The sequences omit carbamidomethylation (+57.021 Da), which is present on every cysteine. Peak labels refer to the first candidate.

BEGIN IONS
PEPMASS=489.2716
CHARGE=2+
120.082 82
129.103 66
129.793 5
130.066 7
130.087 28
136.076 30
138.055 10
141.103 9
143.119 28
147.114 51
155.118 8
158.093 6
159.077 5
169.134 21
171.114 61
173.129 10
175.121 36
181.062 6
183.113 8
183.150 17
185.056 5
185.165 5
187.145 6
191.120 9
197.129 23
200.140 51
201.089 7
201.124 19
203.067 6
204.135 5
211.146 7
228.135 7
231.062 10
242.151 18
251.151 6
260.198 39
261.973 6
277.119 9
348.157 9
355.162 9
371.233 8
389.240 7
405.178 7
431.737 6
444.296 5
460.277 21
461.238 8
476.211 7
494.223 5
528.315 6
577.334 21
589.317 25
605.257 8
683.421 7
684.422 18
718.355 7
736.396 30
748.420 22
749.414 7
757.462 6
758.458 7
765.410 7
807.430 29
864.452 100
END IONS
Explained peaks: 147.114 (y1+), 260.198 (y2+), 389.240 (y3+), 460.277 (y4+), 589.317 (y5+), 736.396 (y6+), 807.430 (y7+), 864.452 (y8+), 171.114 (b2+), 242.151 (b3+), 718.355 (b7+), 129.103 (y1-H2O+), 130.087 (y1-NH3+), 371.233 (y3-H2O+), 143.119 (a2+), 201.089 (internal-EA), 277.119 (internal-FE), 348.157 (internal-AFE), 405.178 (internal-GAFE), 120.082 (F immonium)
Putative peptide: IGAFEAELK, 99%
Mods: none
Intensity explained: 56%
Bonds covered: 8 of 8
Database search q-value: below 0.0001
Order taken from the database: none

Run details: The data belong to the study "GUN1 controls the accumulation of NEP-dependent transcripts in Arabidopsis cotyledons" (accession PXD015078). In terms of species, the sample is from Arabidopsis thaliana. Conditions of this sample: strain: Col-0; genotype: wild type; material: seedlings (cotyledons); treatment: lincomycin; time: 6 days after sowing; extract: soluble protein fraction. The digest was prepared with trypsin. The instrument used was Q Exactive.